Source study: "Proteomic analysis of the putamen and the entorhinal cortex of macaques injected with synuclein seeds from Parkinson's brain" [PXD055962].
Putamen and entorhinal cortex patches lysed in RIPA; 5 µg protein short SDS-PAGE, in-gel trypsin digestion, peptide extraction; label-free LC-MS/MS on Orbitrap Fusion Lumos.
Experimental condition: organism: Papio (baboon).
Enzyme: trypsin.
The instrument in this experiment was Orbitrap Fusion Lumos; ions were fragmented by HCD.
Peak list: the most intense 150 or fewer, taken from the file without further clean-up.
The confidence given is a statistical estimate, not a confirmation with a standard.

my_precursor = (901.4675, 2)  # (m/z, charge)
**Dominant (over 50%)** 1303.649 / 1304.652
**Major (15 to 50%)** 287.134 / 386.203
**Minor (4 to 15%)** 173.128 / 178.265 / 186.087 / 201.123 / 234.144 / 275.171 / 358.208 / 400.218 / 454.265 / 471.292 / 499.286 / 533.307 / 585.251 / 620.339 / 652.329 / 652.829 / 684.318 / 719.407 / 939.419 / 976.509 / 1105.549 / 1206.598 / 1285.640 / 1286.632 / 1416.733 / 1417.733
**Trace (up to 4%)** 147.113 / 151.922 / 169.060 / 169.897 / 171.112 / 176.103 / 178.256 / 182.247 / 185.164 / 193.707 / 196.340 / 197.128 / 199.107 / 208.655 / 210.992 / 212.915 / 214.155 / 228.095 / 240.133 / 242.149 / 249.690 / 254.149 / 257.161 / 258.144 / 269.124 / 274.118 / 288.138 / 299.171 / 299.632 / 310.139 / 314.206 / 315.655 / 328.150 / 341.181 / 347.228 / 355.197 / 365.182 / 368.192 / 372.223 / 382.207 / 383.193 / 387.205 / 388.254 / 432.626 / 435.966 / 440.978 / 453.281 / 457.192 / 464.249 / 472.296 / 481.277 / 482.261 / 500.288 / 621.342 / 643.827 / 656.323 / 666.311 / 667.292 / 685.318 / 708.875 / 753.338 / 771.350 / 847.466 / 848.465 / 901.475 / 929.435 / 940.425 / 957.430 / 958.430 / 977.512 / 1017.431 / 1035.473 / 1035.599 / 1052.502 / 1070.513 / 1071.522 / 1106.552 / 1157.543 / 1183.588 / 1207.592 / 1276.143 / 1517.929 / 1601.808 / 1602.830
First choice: VTGQIPTEEQVSWLSK (99%)
Elemental formula: C80H128N20O27
Monoisotopic mass: 1800.9258 Da
Precursor mass error: -3.0 ppm
Explained intensity: 79%
Cleavages seen: 14 of 15
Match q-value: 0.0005
Protein: Citrate synthase (CS, A0A2I3LP12)
Location: 124-139
Termini: one end was not made by the enzyme
Order taken from the database: V1-T2
Assignments:
y11 1303.649
y11 isotope 1304.652
b4 386.203
internal TGQ 287.134
b2 201.123
internal TGQI 400.218
y5 620.339
b5 499.286
y11++ 652.329
a5 471.292
internal GQ 186.087
y12 1416.733
internal PTEEQV 684.318
y11++ isotope 652.829
y11-H2O 1285.640
internal PTEEQ 585.251
a2 173.128
y10 1206.598
a4 358.208
y11-H2O isotope 1286.632
y8 976.509
y2 234.144
y12 isotope 1417.733
y4 533.307
y9 1105.549
y6 719.407
internal PTEE 457.192
y7 847.466
y3 347.228
internal SWL 387.205
b5-H2O 481.277
y5 isotope 621.342
b4-H2O 368.192
internal GQI 299.171
y14 1601.808
internal PTE 328.150
b3-H2O 240.133
b5-NH3 482.261
b5 isotope 500.288
y9 isotope 1106.552
internal TGQ-H2O 269.124
internal PTE-H2O 310.139
y7 isotope 848.465
y12++ 708.875
y8 isotope 977.512
internal SW 274.118
a5 isotope 472.296
y10 isotope 1207.592
internal TGQ isotope 288.138
internal PTEEQV isotope 685.318
internal QI 242.149
internal QI-CO 214.155
y1 147.113
internal PT-CO 171.112
internal PT 199.107
b3 258.144